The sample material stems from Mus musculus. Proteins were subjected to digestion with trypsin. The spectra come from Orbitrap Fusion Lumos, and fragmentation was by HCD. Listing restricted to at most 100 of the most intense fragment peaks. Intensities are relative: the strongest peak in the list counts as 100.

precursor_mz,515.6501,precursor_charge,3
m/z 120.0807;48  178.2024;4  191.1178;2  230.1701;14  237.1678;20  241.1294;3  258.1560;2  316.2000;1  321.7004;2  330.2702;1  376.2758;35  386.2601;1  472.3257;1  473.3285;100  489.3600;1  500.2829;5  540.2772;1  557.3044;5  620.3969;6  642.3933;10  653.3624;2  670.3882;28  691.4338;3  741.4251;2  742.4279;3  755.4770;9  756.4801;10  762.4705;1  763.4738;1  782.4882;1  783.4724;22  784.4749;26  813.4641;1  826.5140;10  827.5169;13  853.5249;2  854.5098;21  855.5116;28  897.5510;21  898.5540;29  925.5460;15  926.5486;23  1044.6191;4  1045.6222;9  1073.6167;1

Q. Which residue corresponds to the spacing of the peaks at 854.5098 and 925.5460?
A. The peaks are 71.0362 apart, matching alanine (A) with residue mass 71.0371.

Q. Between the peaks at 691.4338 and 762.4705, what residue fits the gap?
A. The gap is 71.0367, which matches alanine (A), residue mass 71.0371.

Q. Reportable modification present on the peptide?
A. Yes, this peptide has a TMT 6/10/11-plex tag on K12.

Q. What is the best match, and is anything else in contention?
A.
1. TRIEGLLAAFPK(+229.16) (confidence 0.99)

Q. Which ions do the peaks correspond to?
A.
376.2758: y1
473.3285: y2
237.1678: y2(2+)
620.3969: y3
691.4338: y4
762.4705: y5
258.1560: b2
500.2829: b4
557.3044: b5
670.3882: b6
783.4724: b7
854.5098: b8
925.5460: b9
241.1294: b2-17
540.2772: b5-17
653.3624: b6-17
642.3933: a6
755.4770: a7
826.5140: a8
897.5510: a9
120.0807: imm(F)
230.1701: whole tag

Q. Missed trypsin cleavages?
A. The enzyme failed to cut after R2, giving a count of 1.

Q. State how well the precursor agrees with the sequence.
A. Calculated m/z 515.6502 implies an error of -0.3 ppm.

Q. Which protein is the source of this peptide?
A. Coatomer subunit delta (Arcn1, Q5XJY5), residues 27 to 38.